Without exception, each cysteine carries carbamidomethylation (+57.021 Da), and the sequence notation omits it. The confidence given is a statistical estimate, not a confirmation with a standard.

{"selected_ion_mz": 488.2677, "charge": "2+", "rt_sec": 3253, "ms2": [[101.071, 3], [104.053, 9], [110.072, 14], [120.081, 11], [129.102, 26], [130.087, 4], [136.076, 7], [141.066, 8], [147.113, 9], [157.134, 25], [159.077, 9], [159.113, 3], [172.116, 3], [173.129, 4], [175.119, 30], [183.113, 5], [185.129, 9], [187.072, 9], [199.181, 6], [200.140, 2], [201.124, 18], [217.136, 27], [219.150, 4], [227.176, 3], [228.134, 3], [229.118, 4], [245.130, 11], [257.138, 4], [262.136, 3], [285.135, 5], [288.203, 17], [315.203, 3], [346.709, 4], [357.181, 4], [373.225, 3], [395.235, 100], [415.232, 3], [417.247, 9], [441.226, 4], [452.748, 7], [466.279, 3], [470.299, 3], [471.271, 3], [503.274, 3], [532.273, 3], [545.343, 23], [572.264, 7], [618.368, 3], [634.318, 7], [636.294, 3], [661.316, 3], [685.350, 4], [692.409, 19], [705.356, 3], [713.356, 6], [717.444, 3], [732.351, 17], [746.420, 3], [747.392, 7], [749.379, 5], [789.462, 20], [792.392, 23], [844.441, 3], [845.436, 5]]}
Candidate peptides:
#1 ADPFKELR - 0.99
Formula: C44H70N12O13 | Theoretical neutral mass: 974.5185 Da | Error: +2.4 ppm | Explained intensity: 43% | Bond coverage: 7 of 7 | Measured neutral mass: 974.521 Da | Order taken from the database: none
Interpreted peaks: 120.081 = immonium F; 159.077 = a(2); 175.119 = y(1); 187.072 = b(2); 288.203 = y(2); 346.709 = y(5)^2; 373.225 = int PFK; 395.235 = y(6)^2; 417.247 = y(3); 452.748 = y(7)^2; 545.343 = y(4); 692.409 = y(5); 789.462 = y(6)
Likely co-fragmented peptide: MLAEDELR (2+), giving 245.130 = b(2); 532.273 = y(4); 661.316 = y(5); 732.351 = y(6); 845.436 = y(7)

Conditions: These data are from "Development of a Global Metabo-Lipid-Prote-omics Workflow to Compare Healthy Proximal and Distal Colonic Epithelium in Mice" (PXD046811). Source species: Mus musculus. The proteins had been digested by trypsin. Recorded with HCD fragmentation (instrument: Q Exactive HF-X).